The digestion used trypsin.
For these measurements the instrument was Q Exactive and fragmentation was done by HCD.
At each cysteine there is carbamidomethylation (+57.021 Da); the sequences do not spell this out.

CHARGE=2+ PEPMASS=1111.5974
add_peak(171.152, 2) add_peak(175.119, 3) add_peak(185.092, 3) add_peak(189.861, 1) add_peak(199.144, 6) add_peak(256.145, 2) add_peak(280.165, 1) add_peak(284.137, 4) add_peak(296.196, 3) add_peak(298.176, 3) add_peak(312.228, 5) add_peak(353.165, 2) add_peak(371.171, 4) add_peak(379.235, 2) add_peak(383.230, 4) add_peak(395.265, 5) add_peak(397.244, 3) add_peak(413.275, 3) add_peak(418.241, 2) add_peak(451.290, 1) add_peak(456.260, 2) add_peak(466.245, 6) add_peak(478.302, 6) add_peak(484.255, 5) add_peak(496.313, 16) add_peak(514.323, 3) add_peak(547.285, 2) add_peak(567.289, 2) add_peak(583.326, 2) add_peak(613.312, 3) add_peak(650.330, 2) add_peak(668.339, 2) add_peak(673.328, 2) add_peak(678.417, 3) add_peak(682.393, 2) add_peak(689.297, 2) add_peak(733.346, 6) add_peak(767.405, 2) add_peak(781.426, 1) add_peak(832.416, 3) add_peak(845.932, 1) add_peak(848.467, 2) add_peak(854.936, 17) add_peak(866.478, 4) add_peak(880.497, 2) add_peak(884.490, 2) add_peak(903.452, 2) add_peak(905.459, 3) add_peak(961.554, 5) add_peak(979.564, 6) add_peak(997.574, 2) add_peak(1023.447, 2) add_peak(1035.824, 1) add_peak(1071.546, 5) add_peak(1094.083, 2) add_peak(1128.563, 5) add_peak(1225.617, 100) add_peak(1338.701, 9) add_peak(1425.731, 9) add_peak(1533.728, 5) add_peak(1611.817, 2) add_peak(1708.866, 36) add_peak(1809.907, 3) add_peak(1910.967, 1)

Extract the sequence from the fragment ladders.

The precursor has m/z 1111.5974 and charge 2+, which gives a neutral mass of 2221.180 Da.

y series, C-terminal residue first, counted from water plus a proton (19.018):
y1 175.119: +156.101 = R
y ion 418.241: +243.122 = a mass that would fit D + K, or R + S
y ion 547.285: +129.044 = E
y ion 733.346: +186.061 = a mass that would fit W, or A + D, or E + G
y ion 832.416: +99.070 = V
y ion 903.452: +71.036 = A
y ion 1071.546: +168.094 = a mass that would fit A + P
y ion 1128.563: +57.017 = G
y ion 1225.617: +97.054 = P
y ion 1338.701: +113.084 = L/I
y ion 1425.731: +87.030 = S
y ion 1611.817: +186.086 = W
y ion 1708.866: +97.049 = P
y ion 1809.907: +101.041 = T
y ion 1910.967: +101.060 = T
Subtract the last y ion from the whole peptide (MH+): 311.22 = a gap, left open

We read the b series from the N-terminus, starting from a proton (1.007):
b2 199.144: +198.137 = a mass that would fit V + V
b3 312.228: +113.084 = L/I
b4 413.275: +101.047 = T
b5 514.323: +101.048 = T
b ion 884.490: +370.167 = a gap, left open
b ion 997.574: +113.084 = L/I

Putting the steps together: [198.137]LTTPWSLPG[168.094]AV[186.061]E[243.122]R. This is not a full sequence. Read L as L or I.

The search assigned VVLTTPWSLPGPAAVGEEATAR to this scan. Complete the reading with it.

Gap 198.137 -> VV (198.137)
Gap 168.094 -> PA (168.090)
Gap 186.061 -> GE (186.064)
Gap 243.122 -> ATA (243.122)
The peptide's calculated mass is 2221.174 Da.

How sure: near certain, 99%
Identified fragments: 175.119 (y1 +R), 418.241 (y4 +ATA), 547.285 (y5 +E), 733.346 (y7 +GE), 832.416 (y8 +V), 903.452 (y9 +A), 1071.546 (y11 +PA), 1128.563 (y12 +G), 1225.617 (y13 +P), 613.312 (y13(2+)), 1338.701 (y14 +L), 1425.731 (y15 +S), 1611.817 (y16 +W), 1708.866 (y17 +P), 854.936 (y17(2+)), 1809.907 (y18 +T), 905.459 (y18(2+)), 1910.967 (y19 +T), 199.144 (b2 +VV), 312.228 (b3 +L), 413.275 (b4 +T), 514.323 (b5 +T), 884.490 (b8 +PWS), 997.574 (b9 +L), 845.932 (y17-H2O(2+)), 395.265 (b4-H2O), 496.313 (b5-H2O), 866.478 (b8-H2O), 979.564 (b9-H2O), 171.152 (a2), 256.145 (int. PW-CO), 280.165 (int. SLP-H2O), 284.137 (int. PW), 298.176 (int. SLP), 371.171 (int. PWS), 484.255 (int. PWSL)